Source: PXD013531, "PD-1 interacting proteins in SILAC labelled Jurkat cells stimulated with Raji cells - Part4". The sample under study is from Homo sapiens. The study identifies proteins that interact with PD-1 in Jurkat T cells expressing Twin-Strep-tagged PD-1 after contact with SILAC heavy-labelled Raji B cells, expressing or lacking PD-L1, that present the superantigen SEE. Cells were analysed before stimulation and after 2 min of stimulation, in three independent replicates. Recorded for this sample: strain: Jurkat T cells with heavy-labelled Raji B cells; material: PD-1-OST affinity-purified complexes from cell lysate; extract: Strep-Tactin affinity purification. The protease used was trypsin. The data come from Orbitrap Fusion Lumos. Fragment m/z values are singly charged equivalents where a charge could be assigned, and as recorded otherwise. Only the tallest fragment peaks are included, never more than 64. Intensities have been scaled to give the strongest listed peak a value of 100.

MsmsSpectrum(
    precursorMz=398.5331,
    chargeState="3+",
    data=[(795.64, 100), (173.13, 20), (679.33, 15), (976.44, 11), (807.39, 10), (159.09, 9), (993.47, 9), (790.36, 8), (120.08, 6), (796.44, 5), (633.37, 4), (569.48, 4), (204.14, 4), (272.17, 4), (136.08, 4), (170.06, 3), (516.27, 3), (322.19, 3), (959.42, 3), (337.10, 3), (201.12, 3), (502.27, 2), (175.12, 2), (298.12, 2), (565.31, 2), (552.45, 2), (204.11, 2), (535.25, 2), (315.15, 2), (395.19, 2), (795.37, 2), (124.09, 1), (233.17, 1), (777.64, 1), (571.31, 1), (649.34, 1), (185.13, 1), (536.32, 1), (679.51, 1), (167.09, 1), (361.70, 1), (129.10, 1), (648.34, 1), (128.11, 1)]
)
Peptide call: TVWQYH[Carbamidomethyl]FR
Chance of being right: 0.90
Monoisotopic mass: 1192.5778 Da; Mass error: -0.3 ppm; Cleavages seen: 6 of 7; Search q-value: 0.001; Protein: Tyrosine-protein phosphatase non-receptor type 11 (PTPN11, Q06124); Species: Homo sapiens; Order not shown by the fragments: T1-V2
Fragment annotation: 175.12 -> y(1) | 322.19 -> y(2) | 516.27 -> y(3) | 679.33 -> y(4) | 807.39 -> y(5) | 993.47 -> y(6) | 201.12 -> b(2) | 790.36 -> y(5)-NH3 | 976.44 -> y(6)-NH3 | 173.13 -> a(2) | 120.08 -> immonium F | 136.08 -> immonium Y | 159.09 -> immonium W